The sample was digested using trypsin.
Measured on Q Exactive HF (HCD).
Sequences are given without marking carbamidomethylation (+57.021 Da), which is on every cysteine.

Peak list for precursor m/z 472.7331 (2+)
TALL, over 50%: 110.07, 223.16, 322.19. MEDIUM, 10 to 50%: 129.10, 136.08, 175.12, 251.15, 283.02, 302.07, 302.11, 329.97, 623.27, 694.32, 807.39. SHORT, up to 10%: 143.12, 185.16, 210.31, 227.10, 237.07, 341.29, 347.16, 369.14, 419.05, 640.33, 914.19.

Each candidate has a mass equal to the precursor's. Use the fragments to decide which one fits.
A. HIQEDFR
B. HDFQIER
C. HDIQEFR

A, i.e. HIQEDFR.

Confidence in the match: highly likely, 95%
Peak labels:
322.19 y2
223.16 a2
110.07 immonium H
694.32 y5
807.39 y6
251.15 b2
175.12 y1
623.27 b5